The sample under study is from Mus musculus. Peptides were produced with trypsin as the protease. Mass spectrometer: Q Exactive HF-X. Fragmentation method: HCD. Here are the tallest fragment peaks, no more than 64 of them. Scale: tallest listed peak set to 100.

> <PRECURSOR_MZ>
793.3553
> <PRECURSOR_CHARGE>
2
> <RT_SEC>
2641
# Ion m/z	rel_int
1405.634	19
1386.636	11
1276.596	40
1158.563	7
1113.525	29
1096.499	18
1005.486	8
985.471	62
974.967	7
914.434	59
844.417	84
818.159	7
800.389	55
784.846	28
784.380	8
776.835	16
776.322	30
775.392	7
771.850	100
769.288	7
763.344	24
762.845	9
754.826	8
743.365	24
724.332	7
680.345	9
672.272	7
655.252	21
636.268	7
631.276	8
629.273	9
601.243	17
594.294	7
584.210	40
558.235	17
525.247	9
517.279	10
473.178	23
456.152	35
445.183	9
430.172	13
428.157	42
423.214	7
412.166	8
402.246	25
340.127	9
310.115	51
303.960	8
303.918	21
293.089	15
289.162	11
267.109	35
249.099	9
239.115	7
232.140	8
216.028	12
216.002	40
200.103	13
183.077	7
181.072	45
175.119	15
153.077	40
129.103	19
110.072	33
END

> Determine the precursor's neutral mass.
Neutral mass = 2 × (m/z − 1.00728) = 1584.696 Da.

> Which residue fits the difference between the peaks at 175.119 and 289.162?
The gap comes to 114.043. The residue that fits is asparagine (N), residue mass 114.043.

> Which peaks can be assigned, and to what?
110.072 (imm. H); 153.077 (a1); 175.119 (y1); 181.072 (b1); 200.103 (internal-QA); 289.162 (y2); 310.115 (b2); 402.246 (y3); 445.183 (a3); 473.178 (b3); 584.210 (b4-NH3); 655.252 (b5-NH3); 672.272 (b5); 743.365 (y6); 769.288 (b6-NH3); 784.846 (precursor-NH3++); 800.389 (y7); 914.434 (y8); 985.471 (y9); 1096.499 (y10-NH3); 1113.525 (y10); 1276.596 (y11); 1405.634 (y12)

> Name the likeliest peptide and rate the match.
- (+43.01)-HEYQANGPEDLNR, probable

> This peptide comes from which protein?
Destrin (Dstn, Q9R0P5), residues 133 to 145.